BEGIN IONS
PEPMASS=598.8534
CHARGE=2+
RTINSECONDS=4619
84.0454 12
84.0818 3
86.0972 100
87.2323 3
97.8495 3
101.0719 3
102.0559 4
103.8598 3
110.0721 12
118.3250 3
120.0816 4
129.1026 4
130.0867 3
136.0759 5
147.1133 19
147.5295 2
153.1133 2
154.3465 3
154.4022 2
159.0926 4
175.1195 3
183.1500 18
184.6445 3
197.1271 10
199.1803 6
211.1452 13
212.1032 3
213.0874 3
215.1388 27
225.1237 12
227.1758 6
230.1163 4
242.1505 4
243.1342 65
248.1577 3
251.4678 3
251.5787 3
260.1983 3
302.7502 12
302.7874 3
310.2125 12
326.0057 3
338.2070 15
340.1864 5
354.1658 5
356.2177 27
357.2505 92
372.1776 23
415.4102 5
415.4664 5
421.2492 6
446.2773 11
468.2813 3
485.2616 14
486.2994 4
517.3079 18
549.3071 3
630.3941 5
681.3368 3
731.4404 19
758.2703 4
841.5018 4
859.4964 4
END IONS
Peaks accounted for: y1 at 175.12, y4 at 446.28, y5 at 517.31, y6 at 630.39, y7 at 731.44, y8 at 859.50, b2 at 225.12, b3 at 338.21, y8-H2O++ at 421.25, b5-H2O at 549.31, a1 at 84.05, a2 at 197.13, a3 at 310.21, imm(L/I) at 86.10, imm(Q) at 101.07
ID: (pyro)-QLIQTLAASIR
Certainty: 99%
Explained intensity: 34% | Backbone bonds with an ion: 7 of 10 | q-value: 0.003 | Protein's organism: Drosophila melanogaster | Neutral mass: 1195.692 Da | Residues whose order the peaks leave open: Q1-L2, A8-I10

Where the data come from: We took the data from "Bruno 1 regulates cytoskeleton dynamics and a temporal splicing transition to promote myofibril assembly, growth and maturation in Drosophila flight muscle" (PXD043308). The analysed material came from Drosophila melanogaster. Sample details: material: flight muscle. Digestion was done with trypsin. Fragment spectra were generated by HCD and measured on Q Exactive HF.